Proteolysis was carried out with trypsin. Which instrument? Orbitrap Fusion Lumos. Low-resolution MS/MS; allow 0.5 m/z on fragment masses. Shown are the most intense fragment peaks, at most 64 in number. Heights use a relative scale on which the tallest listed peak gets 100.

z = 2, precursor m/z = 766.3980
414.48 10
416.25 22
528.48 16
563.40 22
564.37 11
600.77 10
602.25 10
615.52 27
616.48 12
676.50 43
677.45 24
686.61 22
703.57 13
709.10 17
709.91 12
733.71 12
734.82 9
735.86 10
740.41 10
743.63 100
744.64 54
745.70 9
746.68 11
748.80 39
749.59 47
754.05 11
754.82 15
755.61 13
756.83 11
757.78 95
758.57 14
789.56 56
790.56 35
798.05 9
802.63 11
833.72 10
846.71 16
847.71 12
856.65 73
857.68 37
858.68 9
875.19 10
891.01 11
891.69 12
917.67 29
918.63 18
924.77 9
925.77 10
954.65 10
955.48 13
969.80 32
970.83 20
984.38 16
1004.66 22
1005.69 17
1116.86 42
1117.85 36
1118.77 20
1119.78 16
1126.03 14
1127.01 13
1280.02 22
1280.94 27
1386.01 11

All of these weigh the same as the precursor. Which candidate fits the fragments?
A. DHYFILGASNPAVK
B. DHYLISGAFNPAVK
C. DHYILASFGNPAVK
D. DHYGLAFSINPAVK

Select A (DHYFILGASNPAVK). Matched fragment ions of the b and y series: 19 for A, 11 for B, 9 for C and 11 for D.

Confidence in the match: almost certain, 99%
Assigned peaks: 414.48 y4; 416.25 b3; 528.48 y5; 563.40 b4; 564.37 b4 isotope; 615.52 y6; 616.48 y6 isotope; 676.50 b5; 677.45 b5 isotope; 686.61 y7; 709.10 y13++; 743.63 y8; 744.64 y8 isotope; 757.78 precursor-H2O++; 789.56 b6; 790.56 b6 isotope; 846.71 b7; 856.65 y9; 857.68 y9 isotope; 917.67 b8; 918.63 b8 isotope; 969.80 y10; 970.83 y10 isotope; 1004.66 b9; 1005.69 b9 isotope; 1116.86 y11; 1117.85 y11 isotope; 1280.02 y12; 1386.01 b13